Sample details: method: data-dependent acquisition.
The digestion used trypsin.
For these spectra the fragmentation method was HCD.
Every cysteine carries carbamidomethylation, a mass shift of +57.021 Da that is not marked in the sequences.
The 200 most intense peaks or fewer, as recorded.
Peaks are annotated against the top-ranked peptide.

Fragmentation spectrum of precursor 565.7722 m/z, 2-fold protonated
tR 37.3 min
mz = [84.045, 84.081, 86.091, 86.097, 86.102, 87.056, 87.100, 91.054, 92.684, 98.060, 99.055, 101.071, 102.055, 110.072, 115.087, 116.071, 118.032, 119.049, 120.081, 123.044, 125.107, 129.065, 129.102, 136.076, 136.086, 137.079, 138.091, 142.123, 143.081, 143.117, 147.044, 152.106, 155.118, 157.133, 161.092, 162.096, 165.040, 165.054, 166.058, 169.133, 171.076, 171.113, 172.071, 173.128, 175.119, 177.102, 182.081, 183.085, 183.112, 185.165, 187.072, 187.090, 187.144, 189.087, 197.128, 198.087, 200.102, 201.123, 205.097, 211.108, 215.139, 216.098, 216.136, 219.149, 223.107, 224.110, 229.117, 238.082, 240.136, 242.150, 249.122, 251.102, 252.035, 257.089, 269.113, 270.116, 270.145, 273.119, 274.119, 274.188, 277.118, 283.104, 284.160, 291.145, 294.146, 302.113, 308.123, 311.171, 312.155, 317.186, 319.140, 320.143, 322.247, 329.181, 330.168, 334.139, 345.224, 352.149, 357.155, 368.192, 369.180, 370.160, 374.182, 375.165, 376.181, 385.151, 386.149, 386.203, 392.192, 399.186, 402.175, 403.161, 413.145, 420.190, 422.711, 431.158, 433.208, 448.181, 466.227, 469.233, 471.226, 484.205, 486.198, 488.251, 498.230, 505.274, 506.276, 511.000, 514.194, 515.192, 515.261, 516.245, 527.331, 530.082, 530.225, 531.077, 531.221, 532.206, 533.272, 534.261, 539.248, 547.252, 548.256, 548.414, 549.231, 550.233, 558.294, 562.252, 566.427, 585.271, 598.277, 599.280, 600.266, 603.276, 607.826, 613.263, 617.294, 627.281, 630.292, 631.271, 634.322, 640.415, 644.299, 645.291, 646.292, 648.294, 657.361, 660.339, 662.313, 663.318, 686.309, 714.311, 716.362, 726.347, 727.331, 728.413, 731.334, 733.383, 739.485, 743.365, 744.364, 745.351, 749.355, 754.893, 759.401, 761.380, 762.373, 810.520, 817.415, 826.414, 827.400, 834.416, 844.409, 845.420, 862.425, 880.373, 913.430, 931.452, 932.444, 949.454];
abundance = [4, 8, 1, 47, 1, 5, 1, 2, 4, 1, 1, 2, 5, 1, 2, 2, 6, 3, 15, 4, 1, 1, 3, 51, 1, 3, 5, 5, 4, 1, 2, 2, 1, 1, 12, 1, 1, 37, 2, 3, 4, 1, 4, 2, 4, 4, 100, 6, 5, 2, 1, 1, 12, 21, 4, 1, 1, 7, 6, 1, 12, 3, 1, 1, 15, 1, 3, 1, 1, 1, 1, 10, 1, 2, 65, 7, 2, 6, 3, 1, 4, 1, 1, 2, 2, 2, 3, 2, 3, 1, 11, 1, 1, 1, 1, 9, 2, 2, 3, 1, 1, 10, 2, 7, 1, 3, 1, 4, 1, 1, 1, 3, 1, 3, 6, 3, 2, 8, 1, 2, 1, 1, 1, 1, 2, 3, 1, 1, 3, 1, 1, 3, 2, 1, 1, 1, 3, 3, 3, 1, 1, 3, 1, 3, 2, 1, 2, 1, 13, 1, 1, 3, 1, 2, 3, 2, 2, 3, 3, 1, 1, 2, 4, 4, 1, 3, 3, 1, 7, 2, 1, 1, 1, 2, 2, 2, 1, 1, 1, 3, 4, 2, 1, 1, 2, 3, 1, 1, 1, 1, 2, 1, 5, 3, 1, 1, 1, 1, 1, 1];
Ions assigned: y1 +Y at 182.08 | y2 +S at 269.11 | y3 +T at 370.16 | y4 +V at 469.23 | y5 +E at 598.28 | b2 +LT at 215.14 | b3 +N at 329.18 | b4 +G at 386.20 | b5 +F at 533.27 | b6 +E at 662.31 | b7 +V at 761.38 | b8 +T at 862.43 | b9 +S at 949.45 | y2-H2O at 251.10 | y3-H2O at 352.15 | y6-H2O at 727.33 | b2-H2O at 197.13 | b3-H2O at 311.17 | b3-NH3 at 312.16 | b4-H2O at 368.19 | b4-NH3 at 369.18 | b5-H2O at 515.26 | b5-NH3 at 516.25 | b6-H2O at 644.30 | b6-NH3 at 645.29 | b7-H2O at 743.37 | b9-H2O at 931.45 | a2 at 187.14 | a5 at 505.27 | a6 at 634.32 | a7 at 733.38 | int TS-CO at 161.09 | int TS-H2O at 171.08 | int NG at 172.07 | int VT-CO at 173.13 | int GF-CO at 177.10 | int VT-H2O at 183.11 | int TS at 189.09 | int TN-H2O at 198.09 | int VT at 201.12 | int GF at 205.10 | int EV-H2O at 211.11 | int TN at 216.10 | int EV at 229.12 | int FE-CO at 249.12 | int TNG at 273.12 | int FE at 277.12 | int NGF at 319.14 | int EVT at 330.17 | int GFE at 334.14 | int TNGF at 420.19 | int GFEV at 433.21 | int NGFE at 448.18 | imm E-H2O at 84.05 | imm L/I at 86.10 | imm N at 87.06 | imm E at 102.06 | imm F at 120.08 | imm Y at 136.08 | imm L/I M+1 at 87.10 | imm Y M+1 at 137.08 | int TS-CO M+1 at 162.10 | y1 M+1 at 183.09 | y2 M+1 at 270.12 | int NGF M+1 at 320.14 | a5 M+1 at 506.28 | b6-NH3 M+1 at 646.29 | b6 M+1 at 663.32
Possible sequences:
1) LTNGFEVTSY 99%
Error: +0.6 ppm
Cleavages seen: 8 of 9
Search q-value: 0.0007
Neutral mass: 1129.530 Da
Cleavage: one end was not made by the enzyme
Order not fixed by the main ion series: L1-T2